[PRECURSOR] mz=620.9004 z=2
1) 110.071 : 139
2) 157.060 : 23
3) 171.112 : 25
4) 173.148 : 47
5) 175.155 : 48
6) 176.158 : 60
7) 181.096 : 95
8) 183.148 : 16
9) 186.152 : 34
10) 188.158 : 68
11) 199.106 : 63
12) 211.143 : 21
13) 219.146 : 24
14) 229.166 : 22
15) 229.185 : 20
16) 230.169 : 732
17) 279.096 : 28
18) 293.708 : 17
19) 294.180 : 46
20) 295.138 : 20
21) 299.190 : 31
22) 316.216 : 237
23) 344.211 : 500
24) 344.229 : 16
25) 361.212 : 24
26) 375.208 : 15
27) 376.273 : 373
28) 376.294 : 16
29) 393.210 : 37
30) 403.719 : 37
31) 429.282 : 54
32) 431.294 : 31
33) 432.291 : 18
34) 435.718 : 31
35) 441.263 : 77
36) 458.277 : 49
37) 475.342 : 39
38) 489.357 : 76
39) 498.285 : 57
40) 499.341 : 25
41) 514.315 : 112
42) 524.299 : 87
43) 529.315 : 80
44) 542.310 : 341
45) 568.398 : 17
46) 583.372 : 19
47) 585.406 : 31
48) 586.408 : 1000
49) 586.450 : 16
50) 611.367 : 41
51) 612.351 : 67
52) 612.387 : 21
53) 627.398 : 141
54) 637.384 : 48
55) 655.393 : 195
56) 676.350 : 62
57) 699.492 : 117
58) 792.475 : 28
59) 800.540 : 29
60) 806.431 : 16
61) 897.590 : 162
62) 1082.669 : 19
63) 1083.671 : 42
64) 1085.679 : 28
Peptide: [+229.1629]-NPTIPLK[+229.1629]
Confidence: 99%
Modifications: a TMT 6/10/11-plex tag on the N-terminus and a TMT 6/10/11-plex tag on K7; Calculated mass: 1239.7957 Da; Backbone bonds with an ion: 6 of 6; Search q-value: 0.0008; Observed mass: 1239.786 Da; Residues whose order the peaks leave open: none
Labelled peaks:
m/z 171.112: internal PT-CO
m/z 181.096: internal PT-H2O
m/z 183.148: internal IP-CO
m/z 199.106: internal PT
m/z 211.143: internal IP
m/z 230.169: intact tag
m/z 316.216: a1
m/z 344.211: b1
m/z 376.273: y1
m/z 441.263: b2
m/z 489.357: y2
m/z 514.315: a3
m/z 524.299: b3-H2O
m/z 542.310: b3
m/z 568.398: y3-H2O
m/z 586.408: y3
m/z 612.387: parent-NH3^2+
m/z 627.398: a4
m/z 637.384: b4-H2O
m/z 655.393: b4
m/z 699.492: y4
m/z 800.540: y5
m/z 897.590: y6

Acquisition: Proteolytic enzyme: trypsin. Peptide fragmentation: HCD.